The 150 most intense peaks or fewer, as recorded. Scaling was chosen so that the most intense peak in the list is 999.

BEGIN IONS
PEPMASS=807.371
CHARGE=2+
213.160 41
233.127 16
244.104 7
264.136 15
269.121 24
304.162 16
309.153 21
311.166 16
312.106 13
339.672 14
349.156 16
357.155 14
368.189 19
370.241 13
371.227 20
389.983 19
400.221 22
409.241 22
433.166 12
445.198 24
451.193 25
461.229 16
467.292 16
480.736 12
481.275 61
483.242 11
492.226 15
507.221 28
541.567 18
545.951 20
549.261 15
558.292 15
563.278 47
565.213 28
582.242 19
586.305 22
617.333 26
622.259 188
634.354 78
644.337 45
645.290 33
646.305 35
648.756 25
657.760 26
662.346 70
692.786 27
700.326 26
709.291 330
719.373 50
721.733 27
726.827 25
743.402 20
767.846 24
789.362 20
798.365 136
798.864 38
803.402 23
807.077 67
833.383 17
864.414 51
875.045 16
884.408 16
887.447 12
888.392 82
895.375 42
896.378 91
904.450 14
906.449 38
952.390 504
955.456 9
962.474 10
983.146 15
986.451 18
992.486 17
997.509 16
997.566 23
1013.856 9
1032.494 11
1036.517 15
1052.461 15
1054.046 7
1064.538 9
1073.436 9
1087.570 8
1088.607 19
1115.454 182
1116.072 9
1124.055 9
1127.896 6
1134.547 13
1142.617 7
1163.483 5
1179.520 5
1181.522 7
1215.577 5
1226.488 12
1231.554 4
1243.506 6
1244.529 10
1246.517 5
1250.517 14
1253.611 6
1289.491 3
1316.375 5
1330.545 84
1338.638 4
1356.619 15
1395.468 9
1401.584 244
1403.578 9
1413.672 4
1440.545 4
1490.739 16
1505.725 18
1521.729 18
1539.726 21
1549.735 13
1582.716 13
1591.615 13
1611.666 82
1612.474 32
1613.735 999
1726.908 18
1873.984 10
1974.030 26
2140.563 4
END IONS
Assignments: 304.162 y2, 451.193 y3, 622.259 y5, 709.291 y6, 895.375 y7, 952.390 y8, 1115.454 y9, 1243.506 y10, 1330.545 y11, 1401.584 y12, 213.160 b2, 371.227 b4, 662.346 b6, 719.373 b7, 992.486 b9, 645.290 y6-CH4SO, 888.392 y8-CH4SO, 1179.520 y10-CH4SO, 1226.488 y10-NH3, 692.786 y12-NH3(2+), 481.275 b5-H2O, 644.337 b6-H2O, 887.447 b8-H2O, 634.354 a6, 798.365 precursor-H2O(2+), 1613.735 precursor, 798.864 precursor-H2O(2+)+i
Ranked matches:
  LVASQYGWSGNM[Oxidation]ER - secure, 99%
Modified residues: oxidation on M12
Chemical formula: C69H104N20O23S
Explained intensity: 65%
Bonds covered: 10 of 13
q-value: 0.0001
Protein's organism: Mus musculus
Termini: one end was not made by the enzyme

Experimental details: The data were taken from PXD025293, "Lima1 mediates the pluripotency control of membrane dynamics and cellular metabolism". Taxonomy: Mus musculus. The sample: treatment: proximity-dependent biotinylation of Lima1 interactors; extract: anti-biotin antibody enrichment of biotinylated peptides. The proteins underwent trypsin digestion. Run on timsTOF Pro. Fragment m/z values are singly charged equivalents where a charge could be assigned, and as recorded otherwise.